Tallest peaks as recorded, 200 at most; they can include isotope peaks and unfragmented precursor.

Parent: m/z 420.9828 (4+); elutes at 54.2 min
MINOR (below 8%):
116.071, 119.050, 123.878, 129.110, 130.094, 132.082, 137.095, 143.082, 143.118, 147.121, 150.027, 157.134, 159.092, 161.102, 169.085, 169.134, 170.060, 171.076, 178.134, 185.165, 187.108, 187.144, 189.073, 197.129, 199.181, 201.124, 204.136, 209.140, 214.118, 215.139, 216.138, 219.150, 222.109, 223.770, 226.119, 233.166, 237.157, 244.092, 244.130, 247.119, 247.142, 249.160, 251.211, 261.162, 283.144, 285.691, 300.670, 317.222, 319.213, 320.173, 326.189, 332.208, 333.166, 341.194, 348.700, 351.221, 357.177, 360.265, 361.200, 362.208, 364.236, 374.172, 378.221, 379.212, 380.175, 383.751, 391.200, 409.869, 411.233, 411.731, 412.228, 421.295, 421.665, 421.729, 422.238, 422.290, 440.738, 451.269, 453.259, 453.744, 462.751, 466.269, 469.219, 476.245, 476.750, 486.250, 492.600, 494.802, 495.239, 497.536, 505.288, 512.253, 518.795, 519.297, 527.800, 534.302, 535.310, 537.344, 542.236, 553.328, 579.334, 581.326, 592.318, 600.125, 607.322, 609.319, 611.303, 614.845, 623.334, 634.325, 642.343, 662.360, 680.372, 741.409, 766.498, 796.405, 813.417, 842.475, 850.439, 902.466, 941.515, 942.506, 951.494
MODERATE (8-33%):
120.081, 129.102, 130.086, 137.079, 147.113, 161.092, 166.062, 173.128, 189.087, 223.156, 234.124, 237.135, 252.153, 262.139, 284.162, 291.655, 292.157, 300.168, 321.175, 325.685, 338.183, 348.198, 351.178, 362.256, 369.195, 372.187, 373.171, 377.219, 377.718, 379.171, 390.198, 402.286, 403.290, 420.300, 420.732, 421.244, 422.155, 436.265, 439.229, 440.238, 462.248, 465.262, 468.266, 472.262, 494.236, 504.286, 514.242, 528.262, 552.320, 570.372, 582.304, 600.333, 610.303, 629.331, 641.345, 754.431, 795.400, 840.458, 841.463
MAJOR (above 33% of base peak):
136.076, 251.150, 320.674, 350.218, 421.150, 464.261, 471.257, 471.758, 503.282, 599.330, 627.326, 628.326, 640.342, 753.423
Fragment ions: 129.102: y1-H2O, 130.086: y1-NH3, 136.076: Imm-Y, 137.079: Imm-Y 13C, 147.113: y1, 161.092: int. TS-CO, 171.076: int. TS-H2O, 173.128: int. SL-CO, 187.144: int. LT-CO, 189.087: int. TS, 197.129: int. LT-H2O, 201.124: int. SL, 209.140: int. HV-CO, 214.118: y5^3, 215.139: int. LT, 223.156: a2, 237.135: int. HV, 244.092: int. QD, 244.130: y2-H2O, 251.150: b2, 252.153: b2 13C, 262.139: y2, 320.173: int. SLH-H2O, 320.674: y5^2, 321.175: y5^2 13C, 332.208: b3-H2O, 338.183: int. SLH, 350.218: b3, 351.178: int. HVN, 351.221: b3 13C, 357.177: int. LQD, 364.236: int. LHL, 372.187: y3-H2O, 373.171: y3-NH3, 374.172: y3-NH3 13C, 377.219: y6^2, 377.718: y6^2 13C, 378.221: y6^2 13C2, 379.212: int. HLQ, 390.198: y3, 391.200: int. NYL, 412.228: b7-H2O^2, 436.265: a4, 439.229: int. TSLH, 451.269: int. SLHL, 462.248: y8-H2O^2, 462.751: y8-H2O^2 13C, 464.261: b4, 465.262: b4 13C, 466.269: b4 13C2, 471.257: y8^2, 471.758: y8^2 13C, 472.262: y8^2 13C2, 494.236: int. HLQD, 495.239: int. HLQD 13C, 503.282: y4, 504.286: y4 13C, 505.288: y4 13C2, 514.242: int. HVNY, 518.795: y9-H2O^2, 519.297: y9-H2O^2 13C, 527.800: y9^2, 599.330: a5, 600.333: a5 13C, 610.303: b5-NH3, 611.303: b5-NH3 13C, 627.326: b5, 628.326: b5 13C, 629.331: b5 13C2, 640.342: y5, 641.345: y5 13C, 642.343: y5 13C2, 753.423: y6, 754.431: y6 13C, 840.458: y7, 841.463: y7 13C
Rank 1: LHVNYLTSLHLQDK, probability 0.99
Modified residues: none
Molecular formula: C76H121N21O22
Error: +1.5 ppm
Share of listed intensity explained: 68%
Bond coverage: 12 of 13
Organism: Homo sapiens
Residues the ladder does not order: L1-H2

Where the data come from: The sample was taken from Homo sapiens. Recorded for this sample: strain: U2OS; treatment: untreated; time: 0 h; extract: His10-SUMO-2 conjugate purification (denaturing). Enzyme: trypsin. Ions fragmented via HCD.